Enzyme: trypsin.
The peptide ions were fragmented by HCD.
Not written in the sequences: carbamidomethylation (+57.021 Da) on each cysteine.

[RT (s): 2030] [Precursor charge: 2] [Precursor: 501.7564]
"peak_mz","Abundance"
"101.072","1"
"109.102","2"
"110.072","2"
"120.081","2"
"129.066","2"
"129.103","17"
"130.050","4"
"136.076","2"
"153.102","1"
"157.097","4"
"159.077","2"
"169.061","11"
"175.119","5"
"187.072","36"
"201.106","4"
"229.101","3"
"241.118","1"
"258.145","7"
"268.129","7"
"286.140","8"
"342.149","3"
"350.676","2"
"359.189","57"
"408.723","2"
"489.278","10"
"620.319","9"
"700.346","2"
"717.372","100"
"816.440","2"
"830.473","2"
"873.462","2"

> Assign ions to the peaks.
175.12 is y1 +R | 489.28 is y4 +NSL | 620.32 is y5 +M | 717.37 is y6 +P | 359.19 is y6++ | 816.44 is y7 +V | 408.72 is y7++ | 873.46 is y8 +G | 187.07 is b2 +Q[Deamidated]G | 286.14 is b3 +V | 700.35 is y6-NH3 | 350.68 is y6-NH3++ | 169.06 is b2-H2O | 268.13 is b3-H2O | 159.08 is a2 | 258.15 is a3 | 129.10 is int(GV-CO) | 157.10 is int(GV) | 201.11 is int(PM-CO) | 229.10 is int(PM)

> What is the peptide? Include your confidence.
1) Q[Deamidated]GVPMNSLR (99%)

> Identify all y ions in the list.
y1, y4, y5, y6, y7 and y8.

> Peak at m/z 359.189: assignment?
At m/z 359.189: y6++, corresponding to the last 6 residues (PMNSLR), charge 2+.